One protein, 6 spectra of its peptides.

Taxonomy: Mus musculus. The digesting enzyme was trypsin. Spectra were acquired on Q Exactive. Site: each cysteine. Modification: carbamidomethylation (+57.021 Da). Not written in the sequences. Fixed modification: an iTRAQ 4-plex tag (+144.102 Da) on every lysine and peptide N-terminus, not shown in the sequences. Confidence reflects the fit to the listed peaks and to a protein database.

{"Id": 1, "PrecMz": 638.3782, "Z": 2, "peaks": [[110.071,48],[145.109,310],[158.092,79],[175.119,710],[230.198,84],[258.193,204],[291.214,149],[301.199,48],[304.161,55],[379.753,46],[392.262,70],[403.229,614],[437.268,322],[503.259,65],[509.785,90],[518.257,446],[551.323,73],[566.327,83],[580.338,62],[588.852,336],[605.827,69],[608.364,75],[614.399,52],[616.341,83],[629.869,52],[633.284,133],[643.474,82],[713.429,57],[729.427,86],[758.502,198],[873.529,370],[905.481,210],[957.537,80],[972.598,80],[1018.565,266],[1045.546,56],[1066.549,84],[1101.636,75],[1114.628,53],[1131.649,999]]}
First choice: LIKDDVER
Chance of being right: 0.99
Labelled peaks: whole tag at 145.109 | y1-NH3 at 158.092 | y1 at 175.119 | a1 at 230.198 | b1 at 258.193 | y2 at 304.161 | b4++ at 379.753 | y3 at 403.229 | b5++ at 437.268 | int(KDD) at 503.259 | y7++ at 509.785 | y4 at 518.257 | b7++ at 551.323 | int(IKDD) at 616.341 | prec-NH3++ at 629.869 | y5 at 633.284 | b3 at 643.474 | b4 at 758.502 | b5 at 873.529 | y6 at 905.481 | b6 at 972.598 | y7 at 1018.565 | b7 at 1101.636

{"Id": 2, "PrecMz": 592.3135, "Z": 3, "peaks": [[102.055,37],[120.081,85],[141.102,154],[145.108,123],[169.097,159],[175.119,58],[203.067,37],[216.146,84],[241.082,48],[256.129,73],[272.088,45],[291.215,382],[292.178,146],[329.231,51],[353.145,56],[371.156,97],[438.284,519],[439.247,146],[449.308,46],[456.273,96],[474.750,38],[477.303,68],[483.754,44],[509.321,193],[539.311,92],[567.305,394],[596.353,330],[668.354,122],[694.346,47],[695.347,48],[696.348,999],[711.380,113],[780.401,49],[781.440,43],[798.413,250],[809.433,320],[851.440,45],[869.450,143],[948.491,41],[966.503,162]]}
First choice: FFQELPASDSAFK
Chance of being right: 0.99
Labelled peaks: E immonium at 102.055 | F immonium at 120.081 | int(PA-CO) at 141.102 | whole tag at 145.108 | int(PA) at 169.097 | int(SD) at 203.067 | int(PAS) at 256.129 | y1 at 291.215 | b1 at 292.178 | int(PASD) at 371.156 | y2 at 438.284 | b2 at 439.247 | y8-H2O++ at 474.750 | y8++ at 483.754 | y3 at 509.321 | a3 at 539.311 | b3 at 567.305 | y4 at 596.353 | a4 at 668.354 | b4 at 696.348 | y5 at 711.380 | y6-H2O at 780.401 | a5 at 781.440 | y6 at 798.413 | b5 at 809.433 | y7-H2O at 851.440 | y7 at 869.450 | y8-H2O at 948.491 | y8 at 966.503

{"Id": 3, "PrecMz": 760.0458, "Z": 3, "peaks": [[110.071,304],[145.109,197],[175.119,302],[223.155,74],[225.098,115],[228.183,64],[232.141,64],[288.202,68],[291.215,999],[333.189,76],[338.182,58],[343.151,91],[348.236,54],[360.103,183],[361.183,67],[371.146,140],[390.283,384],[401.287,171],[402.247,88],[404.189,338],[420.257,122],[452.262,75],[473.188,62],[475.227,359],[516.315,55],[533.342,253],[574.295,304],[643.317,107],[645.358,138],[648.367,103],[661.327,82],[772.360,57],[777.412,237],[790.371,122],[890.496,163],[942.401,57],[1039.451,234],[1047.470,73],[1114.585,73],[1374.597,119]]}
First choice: GSDAVSETSSVSHIEDLEK
Chance of being right: 0.99
Labelled peaks: H immonium at 110.071 | whole tag at 145.109 | int(SH) at 225.098 | y1 at 291.215 | int(SHI) at 338.182 | y2-H2O at 402.247 | b3 at 404.189 | y2 at 420.257 | b4 at 475.227 | y3-NH3 at 516.315 | y3 at 533.342 | b5 at 574.295 | b6-H2O at 643.317 | y4 at 648.367 | b6 at 661.327 | b7-H2O at 772.360 | y5 at 777.412 | b7 at 790.371 | y6 at 890.496 | b10-H2O at 1047.470 | y8 at 1114.585

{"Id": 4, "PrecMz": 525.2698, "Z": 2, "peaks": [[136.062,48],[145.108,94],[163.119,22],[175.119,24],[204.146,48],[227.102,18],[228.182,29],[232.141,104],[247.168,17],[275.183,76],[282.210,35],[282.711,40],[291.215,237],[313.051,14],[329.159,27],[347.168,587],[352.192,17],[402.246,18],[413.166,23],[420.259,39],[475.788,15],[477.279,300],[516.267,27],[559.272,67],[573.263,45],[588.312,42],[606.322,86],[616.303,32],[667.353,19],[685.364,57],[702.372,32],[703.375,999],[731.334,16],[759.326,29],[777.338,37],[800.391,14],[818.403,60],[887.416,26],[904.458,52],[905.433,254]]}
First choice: SDPEGEK
Chance of being right: 0.99
Labelled peaks: whole tag at 145.108 | a1 at 204.146 | int(PE) at 227.102 | b1 at 232.141 | y1 at 291.215 | b2-H2O at 329.159 | b2 at 347.168 | y5++ at 352.192 | y2-H2O at 402.246 | int(PEGE) at 413.166 | y2 at 420.259 | y3 at 477.279 | prec-H2O++ at 516.267 | b4 at 573.263 | y4-H2O at 588.312 | y4 at 606.322 | y5-H2O at 685.364 | y5 at 703.375 | a6 at 731.334 | b6 at 759.326 | y6-H2O at 800.391 | y6 at 818.403

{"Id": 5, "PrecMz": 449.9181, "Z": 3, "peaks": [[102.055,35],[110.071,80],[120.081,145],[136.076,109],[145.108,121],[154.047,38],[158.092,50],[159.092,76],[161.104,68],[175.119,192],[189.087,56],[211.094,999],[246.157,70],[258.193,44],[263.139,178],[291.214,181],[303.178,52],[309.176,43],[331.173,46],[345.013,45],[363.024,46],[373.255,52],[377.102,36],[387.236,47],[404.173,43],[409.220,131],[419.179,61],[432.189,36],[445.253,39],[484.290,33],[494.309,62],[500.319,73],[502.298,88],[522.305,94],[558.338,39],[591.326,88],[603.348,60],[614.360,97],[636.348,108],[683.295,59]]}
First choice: LLENMTEVVR
Chance of being right: 0.99
Labelled peaks: E immonium at 102.055 | whole tag at 145.108 | y1-NH3 at 158.092 | y1 at 175.119 | b1 at 258.193 | y3 at 373.255 | y4-H2O at 484.290 | b3 at 500.319 | y4 at 502.298 | y5 at 603.348 | b4 at 614.360

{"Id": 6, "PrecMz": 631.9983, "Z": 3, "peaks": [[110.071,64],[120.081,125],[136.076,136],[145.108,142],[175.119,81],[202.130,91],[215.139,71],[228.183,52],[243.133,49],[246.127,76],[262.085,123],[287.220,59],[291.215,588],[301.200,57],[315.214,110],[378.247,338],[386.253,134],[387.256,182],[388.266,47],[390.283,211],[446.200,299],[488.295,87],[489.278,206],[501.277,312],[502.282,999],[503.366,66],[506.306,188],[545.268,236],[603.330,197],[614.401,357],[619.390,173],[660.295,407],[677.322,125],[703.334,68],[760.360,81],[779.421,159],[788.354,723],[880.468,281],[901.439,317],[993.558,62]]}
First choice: GEDVDQLITCIQSK
Chance of being right: 0.99
Labelled peaks: whole tag at 145.108 | b1 at 202.130 | int(IT) at 215.139 | int(TC) at 262.085 | y1 at 291.215 | y2 at 378.247 | b3 at 446.200 | y3-H2O at 488.295 | y3-NH3 at 489.278 | y3 at 506.306 | b4 at 545.268 | y4 at 619.390 | b5 at 660.295 | a6 at 760.360 | y5 at 779.421 | b6 at 788.354 | y6 at 880.468 | b7 at 901.439 | y7 at 993.558

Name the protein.
Pyridoxal-dependent decarboxylase domain-containing protein 1 (Pdxdc1, Q99K01).

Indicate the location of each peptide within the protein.
LIKDDVER (224-231), FFQELPASDSAFK (394-406), GEDVDQLITCIQSK (472-485), SDPEGEK (537-543), LLENMTEVVR (605-614), GSDAVSETSSVSHIEDLEK (713-731).

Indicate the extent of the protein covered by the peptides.
The sequence coverage is 71 of 787 residues, equal to 9%.